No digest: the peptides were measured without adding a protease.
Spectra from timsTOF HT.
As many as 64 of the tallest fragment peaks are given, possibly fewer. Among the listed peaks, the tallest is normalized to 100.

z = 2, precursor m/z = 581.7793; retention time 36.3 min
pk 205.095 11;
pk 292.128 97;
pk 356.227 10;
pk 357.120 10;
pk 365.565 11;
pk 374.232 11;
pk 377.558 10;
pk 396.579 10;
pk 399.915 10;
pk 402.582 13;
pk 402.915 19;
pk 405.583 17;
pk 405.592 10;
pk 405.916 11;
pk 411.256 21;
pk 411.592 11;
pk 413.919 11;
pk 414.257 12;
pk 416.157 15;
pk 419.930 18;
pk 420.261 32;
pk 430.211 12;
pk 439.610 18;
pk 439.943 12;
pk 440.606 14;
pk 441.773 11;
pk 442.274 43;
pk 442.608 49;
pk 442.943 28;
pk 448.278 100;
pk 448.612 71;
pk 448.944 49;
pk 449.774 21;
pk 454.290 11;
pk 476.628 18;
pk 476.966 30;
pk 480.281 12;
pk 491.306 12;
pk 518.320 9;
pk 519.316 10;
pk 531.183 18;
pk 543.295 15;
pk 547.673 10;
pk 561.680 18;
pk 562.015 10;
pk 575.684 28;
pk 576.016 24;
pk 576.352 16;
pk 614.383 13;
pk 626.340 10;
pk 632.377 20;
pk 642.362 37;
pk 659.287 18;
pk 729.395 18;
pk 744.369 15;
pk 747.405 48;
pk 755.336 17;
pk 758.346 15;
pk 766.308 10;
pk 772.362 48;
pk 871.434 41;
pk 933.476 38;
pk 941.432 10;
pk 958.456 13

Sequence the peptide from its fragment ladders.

The 2+ precursor at m/z 581.7793 corresponds to a neutral mass of 1161.544 Da.

Stepping through the y ions from the C-terminus, beginning from water plus a proton (19.018):
y1 205.095: +186.077 = W
y2 292.128: +87.033 = S
y? 632.377: +340.249 = a stretch of undetermined residues
y? 747.405: +115.028 = D
y? 933.476: +186.071 = W
The gap from the last y ion to the whole peptide (MH+) is 229.08, which corresponds to a gap (could be D + N, in either order)

b series, read from the N-terminus, beginning at a proton (1.007):
b? 416.157: +415.150 = a stretch of undetermined residues
b? 531.183: +115.026 = D
b? 659.287: +128.104 = K
b? 772.362: +113.075 = L/I
b? 871.434: +99.072 = V
b? 958.456: +87.022 = S
Interval from the last b ion to the full peptide (MH+ less H2O): 186.08 = W

These steps get as far as [gap 229.08]WDKLVSW, leaving the gaps open. L stands for leucine or isoleucine, which have the same mass.

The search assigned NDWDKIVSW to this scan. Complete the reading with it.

Gap 229.08 -> ND (229.070)
The whole peptide comes to 1161.545 Da, against 1161.544 measured.

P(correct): 0.99
Annotation: 205.095: y1 +W, 292.128: y2 +S, 632.377: y5 +KIV, 747.405: y6 +D, 933.476: y7 +W, 416.157: b3 +NDW, 531.183: b4 +D, 659.287: b5 +K, 772.362: b6 +I, 871.434: b7 +V, 958.456: b8 +S, 729.395: y6-H2O, 755.336: b6-NH3, 941.432: b8-NH3, 744.369: a6, 430.211: int(WDK), 543.295: int(WDKI)